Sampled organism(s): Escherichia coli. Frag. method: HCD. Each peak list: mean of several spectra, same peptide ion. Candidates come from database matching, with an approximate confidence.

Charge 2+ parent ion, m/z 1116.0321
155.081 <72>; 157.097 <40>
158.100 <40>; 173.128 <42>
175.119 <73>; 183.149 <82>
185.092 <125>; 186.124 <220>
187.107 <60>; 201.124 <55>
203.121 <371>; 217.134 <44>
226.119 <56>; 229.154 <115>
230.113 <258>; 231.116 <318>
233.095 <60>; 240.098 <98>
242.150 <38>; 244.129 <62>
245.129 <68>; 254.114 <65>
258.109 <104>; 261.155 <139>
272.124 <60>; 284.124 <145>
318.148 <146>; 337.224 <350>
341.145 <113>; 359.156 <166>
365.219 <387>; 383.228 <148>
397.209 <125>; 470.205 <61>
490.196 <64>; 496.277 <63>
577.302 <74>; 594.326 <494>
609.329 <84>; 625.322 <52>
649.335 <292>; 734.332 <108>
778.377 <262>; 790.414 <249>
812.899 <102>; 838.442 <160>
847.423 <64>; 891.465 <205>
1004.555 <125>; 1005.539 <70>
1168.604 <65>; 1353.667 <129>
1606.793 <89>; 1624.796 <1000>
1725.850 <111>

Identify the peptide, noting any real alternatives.
MVSSTTPSSGEYLLEMSGINK
Assignment confidence: confident, 99%

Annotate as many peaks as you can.
261.155 -> y2, 649.335 -> y6, 778.377 -> y7, 891.465 -> y8, 1004.555 -> y9, 1353.667 -> y12, 1624.796 -> y15, 812.899 -> y15++, 1725.850 -> y16, 231.116 -> b2, 318.148 -> b3, 244.129 -> y2-NH3, 1606.793 -> y15-H2O, 203.121 -> a2, 157.097 -> PS-CO internal, 185.092 -> PS internal, 187.107 -> VS internal, 254.114 -> PSS-H2O internal, 272.124 -> PSS internal

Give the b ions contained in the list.
b2 and b3.

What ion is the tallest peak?
That peak, m/z 1624.796, is y15: the last 15 residues (PSSGEYLLEMSGINK), charge 1+.

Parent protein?
Galactose/methyl galactoside import ATP-binding protein MglA (mglA, P0AAG8), residues 1 to 21.

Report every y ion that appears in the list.
y2, y6, y7, y8, y9, y12, y15 and y16.